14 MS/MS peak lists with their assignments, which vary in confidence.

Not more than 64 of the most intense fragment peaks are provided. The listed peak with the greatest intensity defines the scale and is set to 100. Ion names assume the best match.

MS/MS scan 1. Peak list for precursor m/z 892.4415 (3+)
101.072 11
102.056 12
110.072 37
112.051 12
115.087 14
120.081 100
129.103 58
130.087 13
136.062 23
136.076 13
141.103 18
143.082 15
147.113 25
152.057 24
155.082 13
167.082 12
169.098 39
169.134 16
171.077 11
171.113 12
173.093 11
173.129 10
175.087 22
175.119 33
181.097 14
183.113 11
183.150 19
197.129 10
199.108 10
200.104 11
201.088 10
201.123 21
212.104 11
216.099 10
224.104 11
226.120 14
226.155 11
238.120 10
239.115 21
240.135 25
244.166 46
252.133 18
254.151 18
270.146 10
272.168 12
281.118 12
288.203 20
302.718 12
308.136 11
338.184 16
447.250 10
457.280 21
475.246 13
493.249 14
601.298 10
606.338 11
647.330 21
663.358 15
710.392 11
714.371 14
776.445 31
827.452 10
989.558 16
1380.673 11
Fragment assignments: y_1 +K (147.113), y_2 +P (244.166), y_5 +NQD (601.298), b_2 +SL (201.123), b_3 +H (338.184), b_4 +H (475.246), b_4(2+) (238.120), b_7 +PAA (714.371), b_8 +I (827.452), y_1-H2O (129.103), y_1-NH3 (130.087), y_2-H2O (226.155), b_2-H2O (183.113), a_2 (173.129), a_4 (447.250), internal PGA (226.120), internal PAA (240.135), Q immonium (101.072), E immonium (102.056), H immonium (110.072)
Plausible peptides:
1. SLHHPAAIETVTS(ph)PGAQALINQDPK: 65%
2. SLHHPAAIETVT(ph)SPGAQALINQDPK: 20%
These differ only in where the modification sits.
Precursor neutral mass: 2674.303 Da

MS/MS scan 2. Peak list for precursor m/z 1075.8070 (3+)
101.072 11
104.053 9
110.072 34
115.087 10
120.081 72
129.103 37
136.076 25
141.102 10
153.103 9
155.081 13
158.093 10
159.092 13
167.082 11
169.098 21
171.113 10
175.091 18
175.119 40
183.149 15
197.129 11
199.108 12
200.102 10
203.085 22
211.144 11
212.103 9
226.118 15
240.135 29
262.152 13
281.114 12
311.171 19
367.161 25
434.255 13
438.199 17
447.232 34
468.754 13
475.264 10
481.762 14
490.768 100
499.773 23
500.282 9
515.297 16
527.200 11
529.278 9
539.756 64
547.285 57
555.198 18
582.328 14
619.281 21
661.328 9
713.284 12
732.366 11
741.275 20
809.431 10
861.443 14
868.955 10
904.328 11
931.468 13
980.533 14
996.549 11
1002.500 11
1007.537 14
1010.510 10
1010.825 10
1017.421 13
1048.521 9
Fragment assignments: y_1 +R (175.119), y_2 +S (262.152), y_5 +PTS (547.285), y_9(2+) (539.756), b_5 (555.198), b_6 +W (741.275), b_7 +Y (904.328), b_8 +L (1017.421), y_1-NH3 (158.093), y_5-H2O (529.278), y_9-H3PO4 (980.533), y_9-H3PO4(2+) (490.768), a_5 (527.200), a_6 (713.284), M immonium (104.053), H immonium (110.072), Y immonium (136.076), W immonium (159.092)
Plausible peptides:
1. MNGDHWYLYITSPTSSLT(ph)PPRT(ph)PTSSR: 25%
2. MNGDHWYLYITS(ph)PTSSLTPPRT(ph)PTSSR: 20%
3. MNGDHWYLYITSPTSS(ph)LTPPRT(ph)PTSSR: 10%
4. MNGDHWYLYITSPTS(ph)SLTPPRT(ph)PTSSR: 10%
These differ only in where the modification sits.
Precursor neutral mass: 3224.399 Da

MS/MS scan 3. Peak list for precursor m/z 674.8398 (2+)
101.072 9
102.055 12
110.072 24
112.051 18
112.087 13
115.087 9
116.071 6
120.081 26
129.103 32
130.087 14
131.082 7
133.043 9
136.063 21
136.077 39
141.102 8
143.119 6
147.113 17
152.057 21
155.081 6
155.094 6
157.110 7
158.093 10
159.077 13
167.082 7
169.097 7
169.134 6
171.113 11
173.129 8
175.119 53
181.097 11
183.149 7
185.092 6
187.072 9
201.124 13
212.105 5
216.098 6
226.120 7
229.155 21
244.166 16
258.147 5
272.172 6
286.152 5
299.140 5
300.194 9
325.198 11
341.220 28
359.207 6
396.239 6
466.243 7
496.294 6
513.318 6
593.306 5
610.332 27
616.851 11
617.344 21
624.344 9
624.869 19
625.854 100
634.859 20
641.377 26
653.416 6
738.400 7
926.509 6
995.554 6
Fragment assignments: y_1 +R (175.119), y_4 +PLQ (513.318), y_5 +Q (641.377), y_8 +GLD (926.509), y_1-H2O (157.110), y_1-NH3 (158.093), y_2-NH3 (286.152), y_4-NH3 (496.294), y_5-NH3 (624.344), b_3-H3PO4 (325.198), b_6-H3PO4 (610.332), b_7-H3PO4 (738.400), precursor-H3PO4(2+) (625.854), Q immonium (101.072), R-NH3 immonium (112.087)
Plausible peptides:
1. RVS(ph)GLDQPLQR: 90%
Modifications: phosphorylation on S3 | Formula: C53H94N19O20P | Share of listed intensity explained: 33% | Precursor neutral mass: 1347.665 Da | Order not shown by the fragments: R1-S3, G4-D6, P8-Q10

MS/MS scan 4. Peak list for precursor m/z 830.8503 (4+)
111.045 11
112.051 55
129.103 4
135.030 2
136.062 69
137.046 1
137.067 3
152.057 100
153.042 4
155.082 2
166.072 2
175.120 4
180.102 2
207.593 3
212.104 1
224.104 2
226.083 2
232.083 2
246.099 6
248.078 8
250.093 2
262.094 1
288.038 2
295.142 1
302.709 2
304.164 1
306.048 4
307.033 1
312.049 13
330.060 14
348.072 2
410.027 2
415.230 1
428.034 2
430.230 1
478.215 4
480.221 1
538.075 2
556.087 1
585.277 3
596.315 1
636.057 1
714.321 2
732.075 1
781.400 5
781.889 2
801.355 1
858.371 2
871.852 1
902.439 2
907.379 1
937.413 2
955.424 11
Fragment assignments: y_1 +R (175.120), y_2 +E (304.164), y_5 +GSH (585.277), y_6 +E (714.321), y_7 +S (801.355), y_8 +G (858.371), y_9 +P (955.424), y_9(2+) (478.215), y_19(2+) (871.852), y_20(2+) +A (907.379), b_12 (902.439), y_9-H2O (937.413), b_8-H2O (596.315)
Plausible peptides:
1. KAGGGGSVSGSGVGGPGS(ph)AAGGGDGGGSNEPGSEGSHER: 60%
2. KAGGGGS(ph)VSGSGVGGPGSAAGGGDGGGSNEPGSEGSHER: 10%
3. KAGGGGSVSGS(ph)GVGGPGSAAGGGDGGGSNEPGSEGSHER: 5%
4. KAGGGGSVS(ph)GSGVGGPGSAAGGGDGGGSNEPGSEGSHER: 5%
These differ only in where the modification sits.
Precursor neutral mass: 3319.372 Da

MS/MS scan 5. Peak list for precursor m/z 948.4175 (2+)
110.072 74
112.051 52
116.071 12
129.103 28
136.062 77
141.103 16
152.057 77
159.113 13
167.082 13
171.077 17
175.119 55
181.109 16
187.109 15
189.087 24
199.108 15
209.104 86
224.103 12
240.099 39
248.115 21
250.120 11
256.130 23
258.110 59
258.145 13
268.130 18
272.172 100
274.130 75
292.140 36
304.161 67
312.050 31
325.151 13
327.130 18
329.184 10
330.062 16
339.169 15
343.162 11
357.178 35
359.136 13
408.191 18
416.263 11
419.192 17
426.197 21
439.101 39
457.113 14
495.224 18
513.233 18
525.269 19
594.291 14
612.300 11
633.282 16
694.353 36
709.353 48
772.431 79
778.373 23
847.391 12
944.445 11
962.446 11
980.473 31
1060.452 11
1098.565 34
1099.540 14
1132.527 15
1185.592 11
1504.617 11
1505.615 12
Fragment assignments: y_4 (525.269), y_5 +S (612.300), y_6 +P (709.353), y_9 +PSS (980.473), b_2 +ST (189.087), y_1-H2O (129.103), y_2-NH3 (258.145), y_5-H2O (594.291), y_7-H2O (778.373), y_14-NH3 (1504.617), b_2-H2O (171.077), b_3-H2O (258.110), b_4-H2O (357.178), y_14-NH3 13C (1505.615)
Plausible peptides:
1. STSVS(ph)SVSTPSSPSSYQK: 30%
2. STSVSS(ph)VSTPSSPSSYQK: 20%
3. STSVSSVS(ph)TPSSPSSYQK: 15%
4. STS(ph)VSSVSTPSSPSSYQK: 10%
These differ only in where the modification sits.
Precursor neutral mass: 1894.820 Da

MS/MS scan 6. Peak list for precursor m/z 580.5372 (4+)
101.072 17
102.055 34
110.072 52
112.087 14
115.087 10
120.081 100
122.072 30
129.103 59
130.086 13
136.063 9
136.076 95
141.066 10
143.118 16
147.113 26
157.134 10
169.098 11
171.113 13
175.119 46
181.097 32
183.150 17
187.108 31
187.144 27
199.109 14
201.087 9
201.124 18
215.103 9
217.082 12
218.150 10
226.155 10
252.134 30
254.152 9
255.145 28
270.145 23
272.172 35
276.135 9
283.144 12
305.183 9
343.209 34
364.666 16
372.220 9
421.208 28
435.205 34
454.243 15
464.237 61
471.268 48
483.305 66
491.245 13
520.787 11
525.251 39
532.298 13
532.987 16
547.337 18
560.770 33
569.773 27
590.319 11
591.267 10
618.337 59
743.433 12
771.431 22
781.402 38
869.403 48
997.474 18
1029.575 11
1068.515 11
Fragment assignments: y_1 +R (175.119), y_2 +P (272.172), y_3 +A (343.209), y_4 +Q (471.268), y_5 +F (618.337), y_6 +Y (781.402), y_8 +SE (997.474), y_9 +A (1068.515), b_7 (869.403), b_7(2+) (435.205), b_10(2+) +PTA (569.773), y_2-NH3 (255.145), y_4-NH3 (454.243), b_4-H3PO4 (464.237), b_7-H3PO4 (771.431), b_9-H2O(2+) (525.251), b_10-H3PO4(2+) (520.787), b_10-H2O(2+) (560.770), internal AP (169.098), internal PT-CO (171.113), internal PT-H2O (181.097), internal PT (199.109), internal SE (217.082), internal PTA-H2O (252.134), internal PTA (270.145), internal FQ (276.135), Q immonium (101.072), E immonium (102.055), H immonium (110.072), R-NH3 immonium (112.087), F immonium (120.081), Y immonium (136.076)
Plausible peptides:
1. RTHS(ph)PPIPTAIASEYFQAPR: 90%
2. RT(ph)HSPPIPTAIASEYFQAPR: 10%
These differ only in where the modification sits.
Modifications: phosphorylation on S4 | Formula: C101H156N29O32P | Share of listed intensity explained: 65% | Precursor neutral mass: 2318.120 Da | Order not shown by the fragments: R1-I7, P8-A10, S13-E14

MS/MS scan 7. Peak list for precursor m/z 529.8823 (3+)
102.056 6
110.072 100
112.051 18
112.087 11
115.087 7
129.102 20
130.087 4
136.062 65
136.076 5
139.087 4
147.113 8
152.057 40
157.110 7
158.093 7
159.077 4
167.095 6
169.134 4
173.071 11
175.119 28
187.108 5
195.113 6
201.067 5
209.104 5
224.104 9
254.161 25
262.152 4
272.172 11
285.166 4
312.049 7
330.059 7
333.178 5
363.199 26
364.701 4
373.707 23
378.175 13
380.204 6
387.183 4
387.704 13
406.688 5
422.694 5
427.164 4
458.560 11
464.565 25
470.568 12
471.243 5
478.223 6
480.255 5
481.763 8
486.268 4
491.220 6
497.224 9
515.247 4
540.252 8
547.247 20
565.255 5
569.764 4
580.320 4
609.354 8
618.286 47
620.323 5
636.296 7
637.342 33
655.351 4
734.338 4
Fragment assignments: y_1 +R (175.119), y_2 +S (262.152), y_3 +T (363.199), y_4 +D (478.223), y_7(2+) +HAS(ph) (427.164), b_2 +RP (254.161), y_1-H2O (157.110), y_1-NH3 (158.093), y_5-H3PO4 (547.247), y_6-H3PO4 (618.286), y_7-H3PO4(2+) (378.175), y_8-H3PO4(2+) (406.688), b_4-H3PO4 (380.204), b_6-H3PO4 (580.320), b_7-H3PO4 (637.342), b_8-H3PO4(2+) (387.704), precursor-H3PO4(3+) (497.224), internal HA (209.104), H immonium (110.072), R-NH3 immonium (112.087)
Plausible peptides:
1. RPGS(ph)LSGHAS(ph)DTSR: 50%
2. RPGSLS(ph)GHAS(ph)DTSR: 45%
These differ only in where the modification sits.
Precursor neutral mass: 1586.625 Da

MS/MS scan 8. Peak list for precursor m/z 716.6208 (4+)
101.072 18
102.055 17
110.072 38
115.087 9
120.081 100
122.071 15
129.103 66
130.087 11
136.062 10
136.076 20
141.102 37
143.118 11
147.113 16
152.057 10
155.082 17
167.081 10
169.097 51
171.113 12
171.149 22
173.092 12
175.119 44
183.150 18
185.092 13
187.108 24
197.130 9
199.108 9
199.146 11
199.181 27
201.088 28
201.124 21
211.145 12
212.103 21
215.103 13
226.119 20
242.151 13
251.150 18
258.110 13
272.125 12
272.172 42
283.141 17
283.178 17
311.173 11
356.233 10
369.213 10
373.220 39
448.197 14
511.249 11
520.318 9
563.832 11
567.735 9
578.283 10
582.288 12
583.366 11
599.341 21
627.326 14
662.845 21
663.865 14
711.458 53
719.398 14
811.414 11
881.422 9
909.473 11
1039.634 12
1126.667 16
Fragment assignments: y_1 +R (175.119), y_3 +PT (373.220), y_6 +PLK (711.458), y_6(2+) (356.233), y_10 (1039.634), y_10(2+) (520.318), y_11 +S (1126.667), y_11(2+) (563.832), y_12(2+) +A (599.341), y_13(2+) +E (663.865), b_2 +LS (201.124), y_4-H2O(2+) (242.151), y_14-NH3(2+) (719.398), b_4-H3PO4 (369.213), internal PGG (212.103), internal AEA (272.125), internal PGGV (311.173), internal PGGVAE (511.249), Q immonium (101.072), E immonium (102.055), F immonium (120.081)
Plausible peptides:
1. LSS(ph)VTFPGGVAEALQEASGGTLPLKPTR: 55%
2. LSSVT(ph)FPGGVAEALQEASGGTLPLKPTR: 25%
3. LS(ph)SVTFPGGVAEALQEASGGTLPLKPTR: 5%
These differ only in where the modification sits.
Precursor neutral mass: 2862.454 Da

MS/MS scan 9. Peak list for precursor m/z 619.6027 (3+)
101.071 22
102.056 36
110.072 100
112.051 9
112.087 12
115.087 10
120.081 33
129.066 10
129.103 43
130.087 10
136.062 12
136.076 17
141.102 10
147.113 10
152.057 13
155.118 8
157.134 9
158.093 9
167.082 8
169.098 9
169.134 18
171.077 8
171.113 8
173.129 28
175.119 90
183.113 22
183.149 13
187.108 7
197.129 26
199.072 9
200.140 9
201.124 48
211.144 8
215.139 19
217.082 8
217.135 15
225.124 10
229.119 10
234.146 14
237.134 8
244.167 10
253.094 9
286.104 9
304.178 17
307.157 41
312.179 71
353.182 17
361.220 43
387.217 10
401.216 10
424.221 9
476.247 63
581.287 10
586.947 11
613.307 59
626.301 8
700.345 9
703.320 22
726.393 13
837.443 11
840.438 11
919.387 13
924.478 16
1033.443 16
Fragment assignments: y_1 +R (175.119), y_3 +SV (361.220), y_4 +D (476.247), y_5 +H (613.307), y_5(2+) (307.157), y_6 +L (726.393), y_7 +N (840.438), b_2 +RF (304.178), y_1-NH3 (158.093), b_3-H2O (387.217), b_6-H3PO4 (703.320), b_8-H3PO4 (919.387), b_9-H3PO4 (1033.443), precursor-H3PO4(3+) (586.947), internal SV-H2O (169.098), internal SV (187.108), internal SE-H2O (199.072), internal SE (217.082), internal HD (253.094), E immonium (102.056), H immonium (110.072), R-NH3 immonium (112.087), F immonium (120.081)
Plausible peptides:
1. RFTNS(ph)DSENLHDSVR: 55%
2. RFT(ph)NSDSENLHDSVR: 35%
3. RFTNSDS(ph)ENLHDSVR: 10%
These differ only in where the modification sits.
Precursor neutral mass: 1855.786 Da

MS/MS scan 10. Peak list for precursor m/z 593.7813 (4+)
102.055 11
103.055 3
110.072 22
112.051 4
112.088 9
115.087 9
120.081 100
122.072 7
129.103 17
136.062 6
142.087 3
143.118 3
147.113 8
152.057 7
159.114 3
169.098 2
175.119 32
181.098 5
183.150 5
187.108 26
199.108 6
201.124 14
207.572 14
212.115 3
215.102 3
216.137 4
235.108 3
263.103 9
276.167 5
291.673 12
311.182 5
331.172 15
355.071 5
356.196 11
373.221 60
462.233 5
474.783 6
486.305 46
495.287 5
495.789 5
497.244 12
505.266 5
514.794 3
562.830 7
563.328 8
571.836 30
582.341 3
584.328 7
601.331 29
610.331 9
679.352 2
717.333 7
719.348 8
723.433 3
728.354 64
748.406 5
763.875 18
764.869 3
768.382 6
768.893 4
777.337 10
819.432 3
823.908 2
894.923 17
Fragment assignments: y_1 +R (175.119), y_2 +T (276.167), y_3 +P (373.221), y_4 +L (486.305), y_5 +D (601.331), y_6 +F (748.406), y_7 +A (819.432), y_14(2+) (768.382), b_3 +SSR (331.172), b_14(2+) (777.337), y_3-NH3 (356.196), y_15-H2O(2+) (823.908), b_5-H3PO4 (497.244), b_6-H3PO4 (610.331), b_10-H3PO4(2+) (505.266), b_14-H3PO4(2+) (728.354), b_15-H3PO4(2+) (763.875), b_17-H3PO4(2+) (894.923), internal PT-H2O (181.098), internal PT (199.108), internal SF (235.108), internal FD (263.103), internal GRP (311.182), E immonium (102.055), R-NH3 immonium (112.088), F immonium (120.081)
Plausible peptides:
1. SSRPS(ph)LEGGRPSFDAFDLPTR: 95%
Modifications: phosphorylation on S5 | Formula: C99H155N30O36P | Share of listed intensity explained: 63% | Precursor neutral mass: 2371.096 Da | Order not shown by the fragments: S1-R3, P4-E7, G8-D14

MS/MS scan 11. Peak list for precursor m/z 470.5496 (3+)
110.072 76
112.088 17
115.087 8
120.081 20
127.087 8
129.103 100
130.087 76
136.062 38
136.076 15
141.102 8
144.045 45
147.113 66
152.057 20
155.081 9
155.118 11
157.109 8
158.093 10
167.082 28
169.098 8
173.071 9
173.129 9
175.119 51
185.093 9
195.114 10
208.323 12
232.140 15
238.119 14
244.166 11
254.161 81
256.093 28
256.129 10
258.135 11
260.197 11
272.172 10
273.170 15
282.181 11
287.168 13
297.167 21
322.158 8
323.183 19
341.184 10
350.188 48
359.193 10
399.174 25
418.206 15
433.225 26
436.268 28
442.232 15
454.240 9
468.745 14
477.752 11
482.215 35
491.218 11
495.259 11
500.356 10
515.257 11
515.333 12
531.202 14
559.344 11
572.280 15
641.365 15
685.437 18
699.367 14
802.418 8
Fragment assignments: y_1 +K (147.113), y_2 +L (260.197), b_2 +RP (254.161), y_1-H2O (129.103), y_1-NH3 (130.087), y_7-H3PO4 (641.365), b_3-H3PO4 (323.183), b_4-H3PO4 (436.268), b_5-H3PO4(2+) (287.168), b_7-H3PO4(2+) (399.174), b_9-H3PO4(2+) (491.218), b_9-H2O(2+) (531.202), internal PSA-H2O (238.119), internal PSA (256.129), H immonium (110.072), R-NH3 immonium (112.088)
Plausible peptides:
1. RPS(ph)LHGS(ph)PSALK: 85%
2. RPS(ph)LHGSPS(ph)ALK: 15%
These differ only in where the modification sits.
Modifications: phosphorylation on S3 and phosphorylation on S7 | Formula: C54H94N18O22P2 | Share of listed intensity explained: 43% | Precursor neutral mass: 1408.627 Da | Order not shown by the fragments: R1-P2, S3-A10

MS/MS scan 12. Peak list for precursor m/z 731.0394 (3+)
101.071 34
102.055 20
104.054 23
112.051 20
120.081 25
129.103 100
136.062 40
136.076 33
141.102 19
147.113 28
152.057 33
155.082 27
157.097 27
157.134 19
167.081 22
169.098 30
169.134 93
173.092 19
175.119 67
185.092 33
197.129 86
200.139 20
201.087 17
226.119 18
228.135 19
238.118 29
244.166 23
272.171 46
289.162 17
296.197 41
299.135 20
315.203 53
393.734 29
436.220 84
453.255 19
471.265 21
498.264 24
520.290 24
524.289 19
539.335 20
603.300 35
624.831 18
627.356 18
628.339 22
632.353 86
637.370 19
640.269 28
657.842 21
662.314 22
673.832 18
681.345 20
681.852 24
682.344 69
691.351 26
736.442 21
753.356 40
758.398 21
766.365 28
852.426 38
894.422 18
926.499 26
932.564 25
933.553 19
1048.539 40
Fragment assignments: y_1 +K (147.113), y_3 +PA (315.203), y_6 +ASS(ph) (640.269), y_7 +L (753.356), y_8 +V (852.426), y_10 +PV (1048.539), b_2 +AK (200.139), b_6 (628.339), y_1-H2O (129.103), y_5-H3PO4 (471.265), y_14-NH3(2+) (681.345), Q immonium (101.071), E immonium (102.055), y_14-NH3(2+) 13C (681.852)
Plausible peptides:
1. AKAEEVQGSATAPVVLASS(ph)PAK: 75%
2. AKAEEVQGSATAPVVLAS(ph)SPAK: 15%
These differ only in where the modification sits.
Precursor neutral mass: 2190.096 Da

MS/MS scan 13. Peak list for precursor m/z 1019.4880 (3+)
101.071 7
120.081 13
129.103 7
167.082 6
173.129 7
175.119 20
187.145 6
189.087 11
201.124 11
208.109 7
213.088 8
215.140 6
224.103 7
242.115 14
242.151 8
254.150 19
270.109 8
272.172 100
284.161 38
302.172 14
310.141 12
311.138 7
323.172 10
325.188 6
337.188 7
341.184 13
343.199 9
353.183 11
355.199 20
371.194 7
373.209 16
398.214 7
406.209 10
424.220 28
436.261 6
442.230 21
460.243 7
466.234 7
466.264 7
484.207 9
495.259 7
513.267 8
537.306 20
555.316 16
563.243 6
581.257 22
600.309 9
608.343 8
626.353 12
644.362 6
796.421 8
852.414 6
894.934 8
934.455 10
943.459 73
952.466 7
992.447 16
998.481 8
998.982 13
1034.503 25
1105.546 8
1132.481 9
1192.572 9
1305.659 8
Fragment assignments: y_1 +R (175.119), y_2 +P (272.172), y_10 (1132.481), y_19(2+) (992.447), b_2 +TS (189.087), b_3 +I (302.172), b_4 +A (373.209), b_5 +S (460.243), b_7 +IA (644.362), y_4-H3PO4 (398.214), y_6-H3PO4 (600.309), y_10-H3PO4 (1034.503), y_11-H3PO4 (1105.546), y_12-H3PO4 (1192.572), y_13-H3PO4 (1305.659), y_18-H3PO4(2+) (894.934), y_19-H3PO4(2+) (943.459), b_3-H2O (284.161), b_4-H2O (355.199), b_5-H2O (442.230), b_6-H2O (555.316), b_7-H2O (626.353), internal SI-CO (173.129), internal TI-CO (187.145), internal SI (201.124), internal PD (213.088), internal TI (215.140), internal IQ (242.151), internal PDG (270.109), internal PPD (310.141), internal QPP (323.172), internal TIQ-H2O (325.188), internal TIQ (343.199), internal PPDGV (466.234), internal PDGVD (484.207), internal PPDGVD (581.257), Q immonium (101.071)
Plausible peptides:
1. TSIASIASTIQPPDGVDLSAPAHETTGS(ph)PR: 95%
Modifications: phosphorylation on S28 | Formula: C126H207N36O50P | Share of listed intensity explained: 69% | Precursor neutral mass: 3055.442 Da | Order not shown by the fragments: T1-S2, I6-A7, S8-Q11, P12-A20, P21-S28

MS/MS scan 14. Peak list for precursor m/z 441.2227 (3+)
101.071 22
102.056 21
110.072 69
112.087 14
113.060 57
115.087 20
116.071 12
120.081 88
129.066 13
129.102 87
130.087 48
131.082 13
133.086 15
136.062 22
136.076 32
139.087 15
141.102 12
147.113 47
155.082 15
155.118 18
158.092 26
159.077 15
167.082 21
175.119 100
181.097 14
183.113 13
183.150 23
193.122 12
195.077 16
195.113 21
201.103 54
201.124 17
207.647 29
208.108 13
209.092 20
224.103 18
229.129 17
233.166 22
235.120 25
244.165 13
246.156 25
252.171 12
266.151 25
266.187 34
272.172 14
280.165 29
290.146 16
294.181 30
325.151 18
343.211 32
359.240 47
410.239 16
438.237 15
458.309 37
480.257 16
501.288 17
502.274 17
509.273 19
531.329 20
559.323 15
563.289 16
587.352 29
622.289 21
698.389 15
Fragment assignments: y_1 +R (175.119), y_2 +A (246.156), y_3 +L (359.240), y_4 +V (458.309), y_5 +E (587.352), y_5(2+) (294.181), b_2 +SA (159.077), y_1-NH3 (158.092), y_2-NH3 (229.129), y_6-NH3 (698.389), b_4-H3PO4 (325.151), b_5-H3PO4 (438.237), b_6-H3PO4 (509.273), a_2 (131.082), internal PLAQ (410.239), Q immonium (101.071), E immonium (102.056), R-NH3 immonium (112.087)
Plausible peptides:
1. SAS(ph)PLAQEVLAR: 95%
Modifications: phosphorylation on S3 | Formula: C53H93N16O21P | Share of listed intensity explained: 29% | Precursor neutral mass: 1320.646 Da | Order not shown by the fragments: S1-A2, S3-Q7

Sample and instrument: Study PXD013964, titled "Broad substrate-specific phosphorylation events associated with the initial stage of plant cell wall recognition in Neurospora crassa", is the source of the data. The sample originates from Neurospora crassa. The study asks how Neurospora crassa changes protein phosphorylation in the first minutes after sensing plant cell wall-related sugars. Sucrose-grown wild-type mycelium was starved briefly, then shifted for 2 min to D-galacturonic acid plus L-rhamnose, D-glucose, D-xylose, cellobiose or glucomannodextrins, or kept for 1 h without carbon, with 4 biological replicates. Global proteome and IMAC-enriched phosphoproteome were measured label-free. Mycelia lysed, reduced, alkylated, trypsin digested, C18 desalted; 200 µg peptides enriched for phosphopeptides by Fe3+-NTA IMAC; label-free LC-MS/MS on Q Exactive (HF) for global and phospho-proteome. Digestion was done with trypsin.